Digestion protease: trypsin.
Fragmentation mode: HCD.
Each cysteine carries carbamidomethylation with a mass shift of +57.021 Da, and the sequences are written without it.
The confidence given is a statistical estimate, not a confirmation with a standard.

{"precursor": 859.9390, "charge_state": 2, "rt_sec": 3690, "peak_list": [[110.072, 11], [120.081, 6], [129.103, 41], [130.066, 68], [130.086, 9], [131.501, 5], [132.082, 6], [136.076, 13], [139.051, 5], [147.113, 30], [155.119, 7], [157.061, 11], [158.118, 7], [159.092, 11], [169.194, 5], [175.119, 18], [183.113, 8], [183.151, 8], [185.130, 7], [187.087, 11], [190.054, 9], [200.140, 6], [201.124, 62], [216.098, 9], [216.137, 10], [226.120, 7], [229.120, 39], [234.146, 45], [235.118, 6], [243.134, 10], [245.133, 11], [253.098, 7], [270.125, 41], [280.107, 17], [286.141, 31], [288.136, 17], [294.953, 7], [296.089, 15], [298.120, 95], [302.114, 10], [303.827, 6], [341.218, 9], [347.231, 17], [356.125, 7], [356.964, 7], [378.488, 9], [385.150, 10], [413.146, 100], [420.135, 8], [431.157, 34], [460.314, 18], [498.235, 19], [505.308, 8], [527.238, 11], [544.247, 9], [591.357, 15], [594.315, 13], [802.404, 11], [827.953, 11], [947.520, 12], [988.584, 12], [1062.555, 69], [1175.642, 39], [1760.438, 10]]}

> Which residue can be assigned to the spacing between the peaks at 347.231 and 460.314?
The separation is 113.083, consistent with leucine or isoleucine (L/I) at residue mass 113.084.

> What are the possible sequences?
EWDLLN(deam)ENIMLLSK
Probability correct: 98%

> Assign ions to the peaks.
{"413.146": "b3-H2O", "298.120": "b2-H2O", "1062.555": "y9", "201.124": "int(LS)", "234.146": "y2", "129.103": "y1-H2O", "229.120": "int(DL)", "1175.642": "y10", "431.157": "b3", "147.113": "y1", "460.314": "y4", "347.231": "y3", "288.136": "a2", "591.357": "y5", "947.520": "y8", "245.133": "int(IM)", "159.092": "imm(W)", "302.114": "int(WD)", "216.137": "y2-H2O", "544.247": "b4", "130.086": "y1-NH3", "183.113": "int(LS-H2O)"}